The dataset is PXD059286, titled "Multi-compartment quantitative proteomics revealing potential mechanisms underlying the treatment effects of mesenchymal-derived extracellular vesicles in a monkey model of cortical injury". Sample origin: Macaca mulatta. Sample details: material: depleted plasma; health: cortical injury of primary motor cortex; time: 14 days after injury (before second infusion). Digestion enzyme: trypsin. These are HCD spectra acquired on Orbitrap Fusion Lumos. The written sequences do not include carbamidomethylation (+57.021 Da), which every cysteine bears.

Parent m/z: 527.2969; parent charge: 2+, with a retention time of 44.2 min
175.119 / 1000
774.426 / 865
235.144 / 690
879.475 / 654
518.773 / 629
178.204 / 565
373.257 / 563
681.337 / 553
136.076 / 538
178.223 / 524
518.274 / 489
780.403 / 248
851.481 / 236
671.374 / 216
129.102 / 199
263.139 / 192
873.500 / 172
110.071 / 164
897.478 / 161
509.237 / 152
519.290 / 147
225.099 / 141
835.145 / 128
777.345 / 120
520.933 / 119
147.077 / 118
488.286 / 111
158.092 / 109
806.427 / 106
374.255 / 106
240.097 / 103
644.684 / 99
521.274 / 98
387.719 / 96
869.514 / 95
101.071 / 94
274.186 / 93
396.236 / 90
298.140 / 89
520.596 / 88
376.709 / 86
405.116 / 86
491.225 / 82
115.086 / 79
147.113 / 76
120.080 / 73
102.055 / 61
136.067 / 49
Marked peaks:
175.119: y1 +R
274.186: y2 +V
373.257: y3 +V
488.286: y4 +D
396.236: y6++ +FR
263.139: b2 +YV
681.337: b5 +FRD
780.403: b6 +V
879.475: b7 +V
158.092: y1-NH3
774.426: y6-NH3
387.719: y6-NH3++
873.500: y7-NH3
235.144: a2
851.481: a7
518.274: internal VFRD
120.080: immonium F
136.076: immonium Y
ID: YVFRDVVR
Probability: 0.95
Modified residues: none
Elemental formula: C49H76N14O12
Precursor error: +2.4 ppm
Bonds covered: 5 of 7
Stretches of unproven order: Y1-V2, F3-R4